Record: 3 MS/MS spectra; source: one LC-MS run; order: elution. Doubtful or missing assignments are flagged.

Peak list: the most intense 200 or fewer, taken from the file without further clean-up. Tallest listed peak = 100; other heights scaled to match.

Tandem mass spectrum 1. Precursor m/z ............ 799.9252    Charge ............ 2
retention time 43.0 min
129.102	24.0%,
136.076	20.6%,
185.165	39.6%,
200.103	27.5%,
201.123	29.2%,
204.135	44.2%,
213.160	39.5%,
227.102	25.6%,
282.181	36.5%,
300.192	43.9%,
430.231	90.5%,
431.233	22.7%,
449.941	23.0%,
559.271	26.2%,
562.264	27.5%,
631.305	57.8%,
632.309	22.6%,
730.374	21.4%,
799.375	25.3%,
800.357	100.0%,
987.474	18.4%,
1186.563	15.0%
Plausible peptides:
* VLSLAQEQVGGSPE(cam)K [leaning]
Precursor neutral mass: 1597.836 Da
Interpreted peaks: 129.102 y1-18, 185.165 a2, 200.103 internal-AQ, 201.123 internal-LS, 213.160 b2, 282.181 b3-18, 300.192 b3, 430.231 y3, 431.233 y3 M+1, 631.305 y6, 632.309 y6 M+1, 730.374 y7, 987.474 y9, 1186.563 y11

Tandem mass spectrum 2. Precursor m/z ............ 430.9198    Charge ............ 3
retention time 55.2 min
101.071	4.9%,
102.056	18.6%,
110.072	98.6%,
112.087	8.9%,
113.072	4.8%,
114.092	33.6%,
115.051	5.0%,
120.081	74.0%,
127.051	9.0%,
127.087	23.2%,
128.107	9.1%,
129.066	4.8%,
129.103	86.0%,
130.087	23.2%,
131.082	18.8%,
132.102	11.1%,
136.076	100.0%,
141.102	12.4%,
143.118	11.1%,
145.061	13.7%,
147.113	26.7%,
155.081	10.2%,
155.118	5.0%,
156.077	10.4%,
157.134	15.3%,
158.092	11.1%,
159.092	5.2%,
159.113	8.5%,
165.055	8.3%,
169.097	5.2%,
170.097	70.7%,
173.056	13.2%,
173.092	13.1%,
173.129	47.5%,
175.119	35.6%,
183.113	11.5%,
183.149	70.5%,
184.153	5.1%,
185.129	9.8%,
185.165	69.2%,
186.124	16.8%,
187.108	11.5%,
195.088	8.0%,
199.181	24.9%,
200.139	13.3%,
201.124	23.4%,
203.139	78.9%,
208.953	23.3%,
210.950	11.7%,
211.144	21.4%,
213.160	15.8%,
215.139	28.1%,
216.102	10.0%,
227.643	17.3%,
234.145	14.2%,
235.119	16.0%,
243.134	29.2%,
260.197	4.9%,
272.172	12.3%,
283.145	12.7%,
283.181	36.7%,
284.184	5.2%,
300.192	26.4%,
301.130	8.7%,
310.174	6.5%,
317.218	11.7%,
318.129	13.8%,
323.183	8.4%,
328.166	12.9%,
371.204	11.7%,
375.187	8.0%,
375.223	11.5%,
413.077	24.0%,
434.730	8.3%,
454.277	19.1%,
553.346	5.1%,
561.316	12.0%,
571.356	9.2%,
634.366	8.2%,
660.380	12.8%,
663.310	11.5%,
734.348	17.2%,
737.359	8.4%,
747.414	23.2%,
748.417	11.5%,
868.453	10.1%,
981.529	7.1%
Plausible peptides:
* LVPLAEDVHGKL [fairly confident]
Backbone bonds with an ion: 8 of 11
Precursor neutral mass: 1289.738 Da
Interpreted peaks: 102.056 imm. E, 110.072 imm. H, 114.092 y1-18, 132.102 y1, 159.113 y3(2+), 185.165 a2, 213.160 b2, 227.643 y4(2+), 260.197 y2, 300.192 y3-17, 317.218 y3, 434.730 y8(2+), 454.277 y4, 553.346 y5, 868.453 y8, 981.529 y9

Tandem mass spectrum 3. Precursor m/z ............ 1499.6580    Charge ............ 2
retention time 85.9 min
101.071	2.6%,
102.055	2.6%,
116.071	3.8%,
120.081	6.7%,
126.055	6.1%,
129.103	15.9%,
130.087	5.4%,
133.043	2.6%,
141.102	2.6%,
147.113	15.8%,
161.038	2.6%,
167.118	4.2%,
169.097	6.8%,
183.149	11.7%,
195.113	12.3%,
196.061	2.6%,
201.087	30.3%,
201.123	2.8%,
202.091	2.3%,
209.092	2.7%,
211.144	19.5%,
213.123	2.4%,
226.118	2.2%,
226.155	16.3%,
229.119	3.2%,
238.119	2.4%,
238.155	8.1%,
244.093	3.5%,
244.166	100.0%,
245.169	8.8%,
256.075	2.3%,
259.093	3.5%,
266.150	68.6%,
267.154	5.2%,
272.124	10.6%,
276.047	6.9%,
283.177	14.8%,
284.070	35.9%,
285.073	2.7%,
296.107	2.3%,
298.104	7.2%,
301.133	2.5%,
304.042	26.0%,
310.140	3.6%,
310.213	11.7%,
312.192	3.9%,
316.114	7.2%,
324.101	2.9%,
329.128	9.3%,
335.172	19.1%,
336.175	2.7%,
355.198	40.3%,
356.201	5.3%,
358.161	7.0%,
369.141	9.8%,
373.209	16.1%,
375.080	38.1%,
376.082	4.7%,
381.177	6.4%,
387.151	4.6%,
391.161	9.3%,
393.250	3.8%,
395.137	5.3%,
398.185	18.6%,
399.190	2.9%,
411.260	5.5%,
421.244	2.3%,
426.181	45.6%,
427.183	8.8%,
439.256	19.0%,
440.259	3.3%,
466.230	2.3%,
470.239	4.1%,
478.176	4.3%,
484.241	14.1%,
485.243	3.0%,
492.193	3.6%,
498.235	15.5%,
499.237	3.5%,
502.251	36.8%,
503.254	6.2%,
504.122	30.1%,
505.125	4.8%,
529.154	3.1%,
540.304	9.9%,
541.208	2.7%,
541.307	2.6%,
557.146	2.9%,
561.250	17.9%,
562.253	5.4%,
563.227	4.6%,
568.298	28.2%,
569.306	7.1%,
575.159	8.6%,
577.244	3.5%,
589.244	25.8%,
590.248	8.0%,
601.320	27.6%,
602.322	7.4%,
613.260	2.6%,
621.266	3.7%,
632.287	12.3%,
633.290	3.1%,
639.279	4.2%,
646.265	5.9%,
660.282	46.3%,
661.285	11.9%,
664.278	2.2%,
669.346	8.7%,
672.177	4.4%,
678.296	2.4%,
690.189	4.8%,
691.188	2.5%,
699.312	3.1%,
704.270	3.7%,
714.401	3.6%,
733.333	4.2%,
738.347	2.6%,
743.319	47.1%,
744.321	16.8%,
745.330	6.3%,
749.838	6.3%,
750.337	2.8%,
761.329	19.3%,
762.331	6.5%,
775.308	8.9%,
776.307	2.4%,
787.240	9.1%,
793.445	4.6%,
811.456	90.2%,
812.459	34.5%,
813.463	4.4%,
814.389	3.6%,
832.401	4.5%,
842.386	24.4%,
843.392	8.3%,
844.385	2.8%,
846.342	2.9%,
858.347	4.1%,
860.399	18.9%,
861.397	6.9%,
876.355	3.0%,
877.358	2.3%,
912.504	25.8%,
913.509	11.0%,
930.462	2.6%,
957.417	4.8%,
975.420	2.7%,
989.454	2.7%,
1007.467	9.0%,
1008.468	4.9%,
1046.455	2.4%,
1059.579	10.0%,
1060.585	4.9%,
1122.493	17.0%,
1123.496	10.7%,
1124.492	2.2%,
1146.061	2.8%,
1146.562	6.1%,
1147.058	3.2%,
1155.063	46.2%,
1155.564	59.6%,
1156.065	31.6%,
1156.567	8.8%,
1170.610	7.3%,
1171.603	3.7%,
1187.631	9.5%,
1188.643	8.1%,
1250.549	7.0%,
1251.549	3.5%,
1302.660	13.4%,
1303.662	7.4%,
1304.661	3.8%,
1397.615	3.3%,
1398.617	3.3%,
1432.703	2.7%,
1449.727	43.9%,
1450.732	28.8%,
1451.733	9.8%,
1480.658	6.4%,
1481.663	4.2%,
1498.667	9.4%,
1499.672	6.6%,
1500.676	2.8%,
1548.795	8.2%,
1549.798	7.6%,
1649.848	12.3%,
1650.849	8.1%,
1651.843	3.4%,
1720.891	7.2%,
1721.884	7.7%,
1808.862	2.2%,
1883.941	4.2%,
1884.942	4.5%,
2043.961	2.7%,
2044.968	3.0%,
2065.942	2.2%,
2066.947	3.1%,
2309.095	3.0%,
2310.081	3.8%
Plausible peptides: no peptide assigned
Precursor neutral mass: 2997.301 Da

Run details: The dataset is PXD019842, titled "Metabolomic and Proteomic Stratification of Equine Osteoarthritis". The sample was obtained from Equus caballus. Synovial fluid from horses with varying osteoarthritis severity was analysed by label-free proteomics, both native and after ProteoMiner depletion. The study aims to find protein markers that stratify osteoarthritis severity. The sample: material: synovial fluid; extract: ProteoMiner depleted. Proteolytic enzyme: trypsin. Note that the instrument was Q Exactive.